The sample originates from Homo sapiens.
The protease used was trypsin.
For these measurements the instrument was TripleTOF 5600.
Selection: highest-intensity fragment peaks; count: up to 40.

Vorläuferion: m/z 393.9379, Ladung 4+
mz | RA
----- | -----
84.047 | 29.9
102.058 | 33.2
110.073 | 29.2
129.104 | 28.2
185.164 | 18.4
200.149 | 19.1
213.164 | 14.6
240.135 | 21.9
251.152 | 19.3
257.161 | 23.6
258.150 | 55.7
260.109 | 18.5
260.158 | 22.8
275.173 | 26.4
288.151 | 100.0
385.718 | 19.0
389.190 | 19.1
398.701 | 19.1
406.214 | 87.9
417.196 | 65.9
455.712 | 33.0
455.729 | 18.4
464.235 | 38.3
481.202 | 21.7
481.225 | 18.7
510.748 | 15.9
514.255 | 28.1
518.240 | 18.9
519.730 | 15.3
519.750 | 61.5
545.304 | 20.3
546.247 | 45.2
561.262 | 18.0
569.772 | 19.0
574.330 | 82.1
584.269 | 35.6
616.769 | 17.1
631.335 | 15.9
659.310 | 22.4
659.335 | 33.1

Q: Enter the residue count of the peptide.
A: Residues: 12.

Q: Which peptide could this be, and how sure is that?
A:
1) RMEELHNQEMQK 99%

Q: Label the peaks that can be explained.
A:
Imm-H 110.073
y1-H2O 129.104
int. LH 251.152
y2-H2O 257.161
y2-NH3 258.150
int. MQ 260.109
a2 260.158
y2 275.173
b2 288.151
y6²⁺ 389.190
b6²⁺ 398.701
y3 406.214
b3 417.196
b7²⁺ 455.712
b8-H2O²⁺ 510.748
y8²⁺ 514.255
y4-NH3 518.240
b8²⁺ 519.750
b4 546.247
y9-H2O²⁺ 569.772
b9²⁺ 584.269
b5 659.310

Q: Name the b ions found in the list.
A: b2, b3, b4, b5, b6, b7, b8 and b9.

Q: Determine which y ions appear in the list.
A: y2, y3, y6 and y8.

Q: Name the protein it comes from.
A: Splicing factor, proline- and glutamine-rich (SFPQ, P23246), residues 548 to 559.